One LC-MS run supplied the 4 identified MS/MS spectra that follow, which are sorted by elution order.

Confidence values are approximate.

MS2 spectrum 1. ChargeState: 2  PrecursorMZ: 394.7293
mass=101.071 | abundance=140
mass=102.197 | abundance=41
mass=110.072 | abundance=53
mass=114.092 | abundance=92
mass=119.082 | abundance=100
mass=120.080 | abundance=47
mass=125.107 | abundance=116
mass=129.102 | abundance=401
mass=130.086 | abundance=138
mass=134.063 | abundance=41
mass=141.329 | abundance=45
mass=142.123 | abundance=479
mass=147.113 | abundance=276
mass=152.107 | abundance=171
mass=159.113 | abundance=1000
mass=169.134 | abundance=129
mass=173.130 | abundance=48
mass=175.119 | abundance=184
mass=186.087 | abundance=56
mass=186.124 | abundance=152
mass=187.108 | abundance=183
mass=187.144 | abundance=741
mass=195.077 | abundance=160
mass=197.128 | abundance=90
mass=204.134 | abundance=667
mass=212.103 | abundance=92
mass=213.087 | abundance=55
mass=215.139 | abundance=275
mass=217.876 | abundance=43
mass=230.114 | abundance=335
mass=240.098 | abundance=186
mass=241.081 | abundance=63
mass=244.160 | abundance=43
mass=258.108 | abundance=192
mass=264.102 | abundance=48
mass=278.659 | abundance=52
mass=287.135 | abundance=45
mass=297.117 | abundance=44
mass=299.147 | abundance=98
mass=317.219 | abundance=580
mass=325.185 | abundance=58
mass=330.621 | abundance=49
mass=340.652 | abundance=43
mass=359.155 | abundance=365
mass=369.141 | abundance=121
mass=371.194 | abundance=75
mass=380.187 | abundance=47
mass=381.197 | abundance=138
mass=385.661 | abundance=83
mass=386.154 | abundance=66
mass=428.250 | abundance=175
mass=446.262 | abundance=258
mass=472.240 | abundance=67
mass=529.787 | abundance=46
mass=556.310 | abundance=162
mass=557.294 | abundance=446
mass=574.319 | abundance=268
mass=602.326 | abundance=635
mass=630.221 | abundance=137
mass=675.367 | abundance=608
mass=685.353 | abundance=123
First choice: LTQEIGK
Probability: 0.99
Theoretical neutral mass: 787.4440 Da; Cleavages seen: 6 of 6; Observed mass: 787.444 Da
Ions assigned:
mass=101.071 | abundance=140 | ann=Imm-Q
mass=102.197 | abundance=41 | ann=?
mass=110.072 | abundance=53 | ann=?
mass=114.092 | abundance=92 | ann=?
mass=119.082 | abundance=100 | ann=?
mass=120.080 | abundance=47 | ann=?
mass=125.107 | abundance=116 | ann=?
mass=129.102 | abundance=401 | ann=y1-H2O
mass=130.086 | abundance=138 | ann=y1-NH3
mass=134.063 | abundance=41 | ann=?
mass=141.329 | abundance=45 | ann=?
mass=142.123 | abundance=479 | ann=?
mass=147.113 | abundance=276 | ann=y1
mass=152.107 | abundance=171 | ann=?
mass=159.113 | abundance=1000 | ann=?
mass=169.134 | abundance=129 | ann=?
mass=173.130 | abundance=48 | ann=?
mass=175.119 | abundance=184 | ann=?
mass=186.087 | abundance=56 | ann=?
mass=186.124 | abundance=152 | ann=y2-H2O
mass=187.108 | abundance=183 | ann=y2-NH3
mass=187.144 | abundance=741 | ann=a2
mass=195.077 | abundance=160 | ann=?
mass=197.128 | abundance=90 | ann=b2-H2O
mass=204.134 | abundance=667 | ann=y2
mass=212.103 | abundance=92 | ann=TQ-H2O internal
mass=213.087 | abundance=55 | ann=?
mass=215.139 | abundance=275 | ann=b2
mass=217.876 | abundance=43 | ann=?
mass=230.114 | abundance=335 | ann=TQ internal
mass=240.098 | abundance=186 | ann=QE-H2O internal
mass=241.081 | abundance=63 | ann=?
mass=244.160 | abundance=43 | ann=?
mass=258.108 | abundance=192 | ann=QE internal
mass=264.102 | abundance=48 | ann=?
mass=278.659 | abundance=52 | ann=y5-H2O++
mass=287.135 | abundance=45 | ann=?
mass=297.117 | abundance=44 | ann=?
mass=299.147 | abundance=98 | ann=?
mass=317.219 | abundance=580 | ann=y3
mass=325.185 | abundance=58 | ann=b3-H2O
mass=330.621 | abundance=49 | ann=?
mass=340.652 | abundance=43 | ann=?
mass=359.155 | abundance=365 | ann=TQE internal
mass=369.141 | abundance=121 | ann=?
mass=371.194 | abundance=75 | ann=QEI internal
mass=380.187 | abundance=47 | ann=?
mass=381.197 | abundance=138 | ann=?
mass=385.661 | abundance=83 | ann=?
mass=386.154 | abundance=66 | ann=?
mass=428.250 | abundance=175 | ann=y4-H2O
mass=446.262 | abundance=258 | ann=y4
mass=472.240 | abundance=67 | ann=b4
mass=529.787 | abundance=46 | ann=?
mass=556.310 | abundance=162 | ann=y5-H2O
mass=557.294 | abundance=446 | ann=y5-NH3
mass=574.319 | abundance=268 | ann=y5
mass=602.326 | abundance=635 | ann=?
mass=630.221 | abundance=137 | ann=?
mass=675.367 | abundance=608 | ann=y6
mass=685.353 | abundance=123 | ann=?

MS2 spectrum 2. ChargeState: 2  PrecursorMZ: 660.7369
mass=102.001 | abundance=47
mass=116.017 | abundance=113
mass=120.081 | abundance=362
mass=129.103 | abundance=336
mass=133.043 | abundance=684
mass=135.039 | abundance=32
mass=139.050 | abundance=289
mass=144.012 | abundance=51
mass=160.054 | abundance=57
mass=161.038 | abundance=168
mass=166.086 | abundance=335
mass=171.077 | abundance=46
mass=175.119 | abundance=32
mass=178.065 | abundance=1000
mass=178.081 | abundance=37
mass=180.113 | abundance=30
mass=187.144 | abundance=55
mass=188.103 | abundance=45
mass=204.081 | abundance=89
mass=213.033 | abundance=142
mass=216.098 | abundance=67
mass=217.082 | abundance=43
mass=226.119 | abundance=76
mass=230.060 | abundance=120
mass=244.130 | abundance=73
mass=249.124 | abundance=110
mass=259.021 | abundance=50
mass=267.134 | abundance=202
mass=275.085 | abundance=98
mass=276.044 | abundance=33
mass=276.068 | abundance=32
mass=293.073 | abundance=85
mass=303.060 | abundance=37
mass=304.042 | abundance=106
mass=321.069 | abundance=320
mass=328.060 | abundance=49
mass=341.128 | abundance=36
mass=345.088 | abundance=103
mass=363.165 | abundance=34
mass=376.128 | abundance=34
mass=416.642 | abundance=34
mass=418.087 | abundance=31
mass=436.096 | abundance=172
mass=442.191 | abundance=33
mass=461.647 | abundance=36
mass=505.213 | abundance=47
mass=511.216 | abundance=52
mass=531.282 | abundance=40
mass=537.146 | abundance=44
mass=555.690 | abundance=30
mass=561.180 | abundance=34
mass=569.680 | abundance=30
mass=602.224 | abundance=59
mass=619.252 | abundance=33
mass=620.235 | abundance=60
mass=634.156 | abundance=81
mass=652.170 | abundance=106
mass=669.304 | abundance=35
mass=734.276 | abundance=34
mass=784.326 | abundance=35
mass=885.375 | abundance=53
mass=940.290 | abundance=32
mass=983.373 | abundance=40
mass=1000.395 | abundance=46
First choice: C(+57.02)C(+57.02)DTDKC(+57.02)NTF
Probability: 0.99
Theoretical neutral mass: 1319.4581 Da; Cleavages seen: 7 of 9; Observed mass: 1319.459 Da
Ions assigned:
mass=102.001 | abundance=47 | ann=?
mass=116.017 | abundance=113 | ann=?
mass=120.081 | abundance=362 | ann=Imm-F
mass=129.103 | abundance=336 | ann=?
mass=133.043 | abundance=684 | ann=a1
mass=135.039 | abundance=32 | ann=?
mass=139.050 | abundance=289 | ann=?
mass=144.012 | abundance=51 | ann=?
mass=160.054 | abundance=57 | ann=?
mass=161.038 | abundance=168 | ann=?
mass=166.086 | abundance=335 | ann=y1
mass=171.077 | abundance=46 | ann=?
mass=175.119 | abundance=32 | ann=?
mass=178.065 | abundance=1000 | ann=?
mass=178.081 | abundance=37 | ann=?
mass=180.113 | abundance=30 | ann=?
mass=187.144 | abundance=55 | ann=?
mass=188.103 | abundance=45 | ann=NT-CO internal
mass=204.081 | abundance=89 | ann=?
mass=213.033 | abundance=142 | ann=?
mass=216.098 | abundance=67 | ann=NT internal
mass=217.082 | abundance=43 | ann=DT internal
mass=226.119 | abundance=76 | ann=?
mass=230.060 | abundance=120 | ann=?
mass=244.130 | abundance=73 | ann=DK internal
mass=249.124 | abundance=110 | ann=y2-H2O
mass=259.021 | abundance=50 | ann=?
mass=267.134 | abundance=202 | ann=y2
mass=275.085 | abundance=98 | ann=?
mass=276.044 | abundance=33 | ann=?
mass=276.068 | abundance=32 | ann=?
mass=293.073 | abundance=85 | ann=a2
mass=303.060 | abundance=37 | ann=b2-H2O
mass=304.042 | abundance=106 | ann=?
mass=321.069 | abundance=320 | ann=b2
mass=328.060 | abundance=49 | ann=?
mass=341.128 | abundance=36 | ann=?
mass=345.088 | abundance=103 | ann=?
mass=363.165 | abundance=34 | ann=y3-H2O
mass=376.128 | abundance=34 | ann=C(+57.02)NT internal
mass=416.642 | abundance=34 | ann=?
mass=418.087 | abundance=31 | ann=b3-H2O
mass=436.096 | abundance=172 | ann=b3
mass=442.191 | abundance=33 | ann=?
mass=461.647 | abundance=36 | ann=b7-H2O++
mass=505.213 | abundance=47 | ann=?
mass=511.216 | abundance=52 | ann=?
mass=531.282 | abundance=40 | ann=?
mass=537.146 | abundance=44 | ann=b4
mass=555.690 | abundance=30 | ann=?
mass=561.180 | abundance=34 | ann=?
mass=569.680 | abundance=30 | ann=b9-NH3++
mass=602.224 | abundance=59 | ann=?
mass=619.252 | abundance=33 | ann=?
mass=620.235 | abundance=60 | ann=?
mass=634.156 | abundance=81 | ann=b5-H2O
mass=652.170 | abundance=106 | ann=b5
mass=669.304 | abundance=35 | ann=y5
mass=734.276 | abundance=34 | ann=?
mass=784.326 | abundance=35 | ann=y6
mass=885.375 | abundance=53 | ann=y7
mass=940.290 | abundance=32 | ann=b7
mass=983.373 | abundance=40 | ann=y8-NH3
mass=1000.395 | abundance=46 | ann=y8

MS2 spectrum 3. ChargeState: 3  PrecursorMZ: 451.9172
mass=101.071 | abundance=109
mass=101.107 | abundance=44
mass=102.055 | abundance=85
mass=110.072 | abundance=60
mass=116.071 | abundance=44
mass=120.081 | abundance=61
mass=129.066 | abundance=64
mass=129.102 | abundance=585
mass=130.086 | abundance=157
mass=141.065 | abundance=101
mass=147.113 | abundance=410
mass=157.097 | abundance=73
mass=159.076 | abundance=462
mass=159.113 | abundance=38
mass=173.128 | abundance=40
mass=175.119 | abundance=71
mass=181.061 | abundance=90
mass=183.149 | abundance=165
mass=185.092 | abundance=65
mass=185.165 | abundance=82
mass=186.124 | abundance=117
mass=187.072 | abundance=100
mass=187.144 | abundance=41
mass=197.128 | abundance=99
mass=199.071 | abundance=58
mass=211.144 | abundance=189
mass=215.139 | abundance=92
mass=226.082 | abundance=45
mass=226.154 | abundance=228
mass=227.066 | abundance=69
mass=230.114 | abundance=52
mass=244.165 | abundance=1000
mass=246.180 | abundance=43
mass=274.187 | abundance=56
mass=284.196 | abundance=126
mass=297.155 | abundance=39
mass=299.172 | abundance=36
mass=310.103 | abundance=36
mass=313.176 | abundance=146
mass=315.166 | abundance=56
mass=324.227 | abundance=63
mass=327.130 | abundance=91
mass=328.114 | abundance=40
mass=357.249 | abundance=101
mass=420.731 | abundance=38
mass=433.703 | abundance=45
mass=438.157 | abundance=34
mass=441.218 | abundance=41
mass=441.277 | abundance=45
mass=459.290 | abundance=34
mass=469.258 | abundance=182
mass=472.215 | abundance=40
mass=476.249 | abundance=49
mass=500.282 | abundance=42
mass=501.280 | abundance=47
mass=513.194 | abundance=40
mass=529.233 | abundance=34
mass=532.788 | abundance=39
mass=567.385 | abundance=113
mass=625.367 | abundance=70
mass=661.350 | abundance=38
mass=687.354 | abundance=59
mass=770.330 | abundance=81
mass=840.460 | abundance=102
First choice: QDTQGKEPIIPK
Probability: 0.90
Theoretical neutral mass: 1352.7300 Da; Cleavages seen: 5 of 11; Observed mass: 1352.730 Da
Ions assigned:
mass=101.071 | abundance=109 | ann=a1
mass=101.107 | abundance=44 | ann=Imm-K
mass=102.055 | abundance=85 | ann=Imm-E
mass=110.072 | abundance=60 | ann=?
mass=116.071 | abundance=44 | ann=?
mass=120.081 | abundance=61 | ann=?
mass=129.066 | abundance=64 | ann=?
mass=129.102 | abundance=585 | ann=y1-H2O
mass=130.086 | abundance=157 | ann=y1-NH3
mass=141.065 | abundance=101 | ann=?
mass=147.113 | abundance=410 | ann=y1
mass=157.097 | abundance=73 | ann=?
mass=159.076 | abundance=462 | ann=?
mass=159.113 | abundance=38 | ann=?
mass=173.128 | abundance=40 | ann=?
mass=175.119 | abundance=71 | ann=?
mass=181.061 | abundance=90 | ann=?
mass=183.149 | abundance=165 | ann=?
mass=185.092 | abundance=65 | ann=?
mass=185.165 | abundance=82 | ann=?
mass=186.124 | abundance=117 | ann=?
mass=187.072 | abundance=100 | ann=?
mass=187.144 | abundance=41 | ann=?
mass=197.128 | abundance=99 | ann=?
mass=199.071 | abundance=58 | ann=?
mass=211.144 | abundance=189 | ann=?
mass=215.139 | abundance=92 | ann=?
mass=226.082 | abundance=45 | ann=b2-H2O
mass=226.154 | abundance=228 | ann=y2-H2O
mass=227.066 | abundance=69 | ann=b2-NH3
mass=230.114 | abundance=52 | ann=?
mass=244.165 | abundance=1000 | ann=y2
mass=246.180 | abundance=43 | ann=?
mass=274.187 | abundance=56 | ann=?
mass=284.196 | abundance=126 | ann=y5++
mass=297.155 | abundance=39 | ann=GKE-H2O internal
mass=299.172 | abundance=36 | ann=?
mass=310.103 | abundance=36 | ann=?
mass=313.176 | abundance=146 | ann=?
mass=315.166 | abundance=56 | ann=GKE internal
mass=324.227 | abundance=63 | ann=PII internal
mass=327.130 | abundance=91 | ann=b3-H2O
mass=328.114 | abundance=40 | ann=b3-NH3
mass=357.249 | abundance=101 | ann=y3
mass=420.731 | abundance=38 | ann=?
mass=433.703 | abundance=45 | ann=b8-H2O++
mass=438.157 | abundance=34 | ann=?
mass=441.218 | abundance=41 | ann=?
mass=441.277 | abundance=45 | ann=y8++
mass=459.290 | abundance=34 | ann=?
mass=469.258 | abundance=182 | ann=?
mass=472.215 | abundance=40 | ann=?
mass=476.249 | abundance=49 | ann=?
mass=500.282 | abundance=42 | ann=?
mass=501.280 | abundance=47 | ann=?
mass=513.194 | abundance=40 | ann=b5-NH3
mass=529.233 | abundance=34 | ann=?
mass=532.788 | abundance=39 | ann=?
mass=567.385 | abundance=113 | ann=y5
mass=625.367 | abundance=70 | ann=?
mass=661.350 | abundance=38 | ann=?
mass=687.354 | abundance=59 | ann=?
mass=770.330 | abundance=81 | ann=b7-NH3
mass=840.460 | abundance=102 | ann=?

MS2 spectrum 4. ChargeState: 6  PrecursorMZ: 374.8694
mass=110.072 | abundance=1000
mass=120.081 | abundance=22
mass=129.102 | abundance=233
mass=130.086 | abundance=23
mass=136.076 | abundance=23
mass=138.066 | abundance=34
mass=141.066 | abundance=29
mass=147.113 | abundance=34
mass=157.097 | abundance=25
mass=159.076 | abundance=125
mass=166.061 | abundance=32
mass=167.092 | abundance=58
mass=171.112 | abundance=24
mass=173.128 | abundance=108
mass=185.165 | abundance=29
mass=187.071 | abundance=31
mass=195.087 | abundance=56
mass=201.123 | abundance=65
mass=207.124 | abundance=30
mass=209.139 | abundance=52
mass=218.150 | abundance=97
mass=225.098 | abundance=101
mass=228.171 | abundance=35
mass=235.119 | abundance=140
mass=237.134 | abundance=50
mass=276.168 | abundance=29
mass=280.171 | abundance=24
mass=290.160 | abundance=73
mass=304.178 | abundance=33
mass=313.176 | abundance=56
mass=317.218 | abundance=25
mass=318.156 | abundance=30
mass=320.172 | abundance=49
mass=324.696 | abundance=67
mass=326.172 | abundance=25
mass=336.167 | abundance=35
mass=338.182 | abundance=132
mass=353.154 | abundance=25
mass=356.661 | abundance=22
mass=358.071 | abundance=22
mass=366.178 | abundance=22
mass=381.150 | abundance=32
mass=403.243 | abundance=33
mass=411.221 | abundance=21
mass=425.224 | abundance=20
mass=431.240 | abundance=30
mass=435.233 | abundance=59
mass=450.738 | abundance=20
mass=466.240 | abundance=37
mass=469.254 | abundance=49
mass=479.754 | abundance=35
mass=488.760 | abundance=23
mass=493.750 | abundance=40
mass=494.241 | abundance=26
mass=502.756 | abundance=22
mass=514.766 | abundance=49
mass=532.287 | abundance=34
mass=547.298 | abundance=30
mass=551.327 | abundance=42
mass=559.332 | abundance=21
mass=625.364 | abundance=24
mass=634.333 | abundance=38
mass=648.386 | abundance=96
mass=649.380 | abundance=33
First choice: HSLPPHPTHVLGEGHPPHVKA
Probability: 0.99
Theoretical neutral mass: 2243.1712 Da; Cleavages seen: 10 of 20; Observed mass: 2243.173 Da
Ions assigned:
mass=110.072 | abundance=1000 | ann=Imm-H
mass=120.081 | abundance=22 | ann=?
mass=129.102 | abundance=233 | ann=?
mass=130.086 | abundance=23 | ann=?
mass=136.076 | abundance=23 | ann=?
mass=138.066 | abundance=34 | ann=?
mass=141.066 | abundance=29 | ann=?
mass=147.113 | abundance=34 | ann=?
mass=157.097 | abundance=25 | ann=?
mass=159.076 | abundance=125 | ann=GE-CO internal
mass=166.061 | abundance=32 | ann=?
mass=167.092 | abundance=58 | ann=GH-CO internal
mass=171.112 | abundance=24 | ann=LG internal
mass=173.128 | abundance=108 | ann=?
mass=185.165 | abundance=29 | ann=?
mass=187.071 | abundance=31 | ann=GE internal
mass=195.087 | abundance=56 | ann=GH internal
mass=201.123 | abundance=65 | ann=y2-NH3
mass=207.124 | abundance=30 | ann=PH-CO internal
mass=209.139 | abundance=52 | ann=HV-CO internal
mass=218.150 | abundance=97 | ann=y2
mass=225.098 | abundance=101 | ann=b2
mass=228.171 | abundance=35 | ann=VK internal
mass=235.119 | abundance=140 | ann=PH internal
mass=237.134 | abundance=50 | ann=HV internal
mass=276.168 | abundance=29 | ann=y5++
mass=280.171 | abundance=24 | ann=?
mass=290.160 | abundance=73 | ann=?
mass=304.178 | abundance=33 | ann=?
mass=313.176 | abundance=56 | ann=?
mass=317.218 | abundance=25 | ann=y3
mass=318.156 | abundance=30 | ann=HPT-H2O internal
mass=320.172 | abundance=49 | ann=b3-H2O
mass=324.696 | abundance=67 | ann=y6++
mass=326.172 | abundance=25 | ann=b6-H2O++
mass=336.167 | abundance=35 | ann=HPT internal
mass=338.182 | abundance=132 | ann=b3
mass=353.154 | abundance=25 | ann=?
mass=356.661 | abundance=22 | ann=?
mass=358.071 | abundance=22 | ann=?
mass=366.178 | abundance=22 | ann=?
mass=381.150 | abundance=32 | ann=GEGH internal
mass=403.243 | abundance=33 | ann=?
mass=411.221 | abundance=21 | ann=?
mass=425.224 | abundance=20 | ann=?
mass=431.240 | abundance=30 | ann=PPHV internal
mass=435.233 | abundance=59 | ann=b4
mass=450.738 | abundance=20 | ann=?
mass=466.240 | abundance=37 | ann=?
mass=469.254 | abundance=49 | ann=?
mass=479.754 | abundance=35 | ann=?
mass=488.760 | abundance=23 | ann=?
mass=493.750 | abundance=40 | ann=b9-H2O++
mass=494.241 | abundance=26 | ann=?
mass=502.756 | abundance=22 | ann=b9++
mass=514.766 | abundance=49 | ann=y10++
mass=532.287 | abundance=34 | ann=b5
mass=547.298 | abundance=30 | ann=?
mass=551.327 | abundance=42 | ann=y5
mass=559.332 | abundance=21 | ann=PPHVK internal
mass=625.364 | abundance=24 | ann=?
mass=634.333 | abundance=38 | ann=?
mass=648.386 | abundance=96 | ann=y6
mass=649.380 | abundance=33 | ann=?

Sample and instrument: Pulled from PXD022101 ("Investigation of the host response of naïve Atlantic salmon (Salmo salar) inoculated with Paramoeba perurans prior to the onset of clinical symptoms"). Material from Salmo salar was analysed. Sample conditions: material: blood serum. enzyme=trypsin. Tandem mass spectra were obtained on Q Exactive by means of HCD fragmentation.